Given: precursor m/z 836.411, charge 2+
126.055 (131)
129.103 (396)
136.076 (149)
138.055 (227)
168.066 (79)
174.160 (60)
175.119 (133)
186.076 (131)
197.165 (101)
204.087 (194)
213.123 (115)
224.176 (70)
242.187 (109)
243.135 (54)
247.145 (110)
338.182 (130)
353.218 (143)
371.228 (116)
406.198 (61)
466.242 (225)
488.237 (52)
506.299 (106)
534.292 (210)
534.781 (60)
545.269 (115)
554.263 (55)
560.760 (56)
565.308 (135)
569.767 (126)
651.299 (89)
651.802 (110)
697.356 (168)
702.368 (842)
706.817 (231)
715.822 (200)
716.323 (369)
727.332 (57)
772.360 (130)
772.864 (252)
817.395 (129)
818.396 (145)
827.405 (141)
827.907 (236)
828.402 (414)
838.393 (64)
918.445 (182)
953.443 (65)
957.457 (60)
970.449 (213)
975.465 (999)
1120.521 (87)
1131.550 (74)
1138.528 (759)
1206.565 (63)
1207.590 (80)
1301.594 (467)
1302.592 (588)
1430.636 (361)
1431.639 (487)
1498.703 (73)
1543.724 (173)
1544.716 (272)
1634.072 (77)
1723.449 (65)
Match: KLEYYGTDHVQYR - near certain
PTMs: none
Formula: C76H110N20O23
Calculated monoisotopic mass: 1670.8053 Da
Bonds covered: 12 of 12
Cleavage: one end was not made by the enzyme
Residues whose order the peaks leave open: none
Peak annotations:
126.055 (131) none
129.103 (396) none
136.076 (149) imm. Y
138.055 (227) none
168.066 (79) none
174.160 (60) none
175.119 (133) y1
186.076 (131) none
197.165 (101) none
204.087 (194) none
213.123 (115) none
224.176 (70) b2-H2O
242.187 (109) b2
243.135 (54) int LE
247.145 (110) none
338.182 (130) y2
353.218 (143) b3-H2O
371.228 (116) b3
406.198 (61) int LEY
466.242 (225) y3
488.237 (52) y8++
506.299 (106) a4
534.292 (210) b4
534.781 (60) none
545.269 (115) none
554.263 (55) b9++
560.760 (56) y9-H2O++
565.308 (135) y4
569.767 (126) y9++
651.299 (89) y10++
651.802 (110) y10++ isotope
697.356 (168) b5
702.368 (842) y5
706.817 (231) y11-H2O++
715.822 (200) y11++
716.323 (369) none
727.332 (57) none
772.360 (130) y12++
772.864 (252) none
817.395 (129) y6
818.396 (145) none
827.405 (141) precursor-H2O++
827.907 (236) precursor-H2O++ isotope
828.402 (414) precursor-H2O++ 2nd isotope
838.393 (64) b7-NH3
918.445 (182) y7
953.443 (65) none
957.457 (60) y8-H2O
970.449 (213) b8
975.465 (999) y8
1120.521 (87) y9-H2O
1131.550 (74) none
1138.528 (759) y9
1206.565 (63) none
1207.590 (80) none
1301.594 (467) y10
1302.592 (588) y10 isotope
1430.636 (361) y11
1431.639 (487) y11 isotope
1498.703 (73) none
1543.724 (173) y12
1544.716 (272) y12 isotope
1634.072 (77) none
1723.449 (65) none

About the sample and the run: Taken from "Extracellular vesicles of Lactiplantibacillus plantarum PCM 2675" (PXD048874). Digestion protease: trypsin. Note that the instrument was Q Exactive HF.